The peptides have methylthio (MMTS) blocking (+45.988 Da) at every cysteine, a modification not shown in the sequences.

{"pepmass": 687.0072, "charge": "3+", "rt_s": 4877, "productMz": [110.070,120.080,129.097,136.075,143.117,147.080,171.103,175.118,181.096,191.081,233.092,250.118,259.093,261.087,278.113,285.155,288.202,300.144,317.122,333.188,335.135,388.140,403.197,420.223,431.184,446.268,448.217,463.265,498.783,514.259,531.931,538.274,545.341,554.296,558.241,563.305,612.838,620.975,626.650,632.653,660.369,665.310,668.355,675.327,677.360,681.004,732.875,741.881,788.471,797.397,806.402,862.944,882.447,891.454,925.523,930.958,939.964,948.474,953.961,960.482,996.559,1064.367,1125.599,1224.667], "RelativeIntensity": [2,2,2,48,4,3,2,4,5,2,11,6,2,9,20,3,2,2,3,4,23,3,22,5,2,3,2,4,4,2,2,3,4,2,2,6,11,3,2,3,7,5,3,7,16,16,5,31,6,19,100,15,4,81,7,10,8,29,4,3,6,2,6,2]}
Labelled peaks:
ion	m/z
y1 +R	175.118
y3 +GT	333.188
y4 +I	446.268
y5 +V	545.341
y6 +D	660.369
y8 +HK	925.523
y8++	463.265
y9 +A	996.559
y9++	498.783
y10 +E	1125.599
y10++	563.305
y11 +V	1224.667
y11++	612.838
y12++ +E	677.360
y13++ +E	741.881
y14++ +E	806.402
y15++ +I	862.944
y16++ +G	891.454
y17++ +N	948.474
y17+++	632.653
b2 +YN	278.113
b3 +G	335.135
b4 +I	448.217
y10-H2O++	554.296
y12-H2O++	668.355
y13-H2O++	732.875
y14-H2O++	797.397
y16-H2O++	882.447
y17-NH3++	939.964
b2-NH3	261.087
b3-H2O	317.122
a2	250.118
a4	420.223
p-H2O+++	681.004
int EE	259.093
int NGI	285.155
immonium H	110.070
immonium Y	136.075
Likeliest peptide: YNGIEEEVEAHKDVIGTR (99%)
PTMs: none
Monoisotopic mass: 2058.0018 Da
Precursor error: -1.0 ppm
Explained intensity: 82%
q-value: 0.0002
Source protein: Rab3 GTPase-activating protein catalytic subunit (HPBE_LOCUS22078, A0A183GHN0)
Residues: 226-243
Protein's organism: Heligmosomoides polygyrus
Residues the ladder does not order: H11-K12, G16-T17

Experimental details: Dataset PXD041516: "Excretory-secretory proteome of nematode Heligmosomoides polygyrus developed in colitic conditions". Sample source (organism): Heligmosomoides polygyrus bakeri. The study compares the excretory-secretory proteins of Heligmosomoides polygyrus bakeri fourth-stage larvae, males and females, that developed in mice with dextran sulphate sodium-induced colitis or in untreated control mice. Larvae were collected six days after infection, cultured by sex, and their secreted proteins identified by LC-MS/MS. Conditions of this sample: material: excretory-secretory products; time: L4 stage (6 days post infection). The protease here was trypsin. MS instrument: LTQ Orbitrap Elite.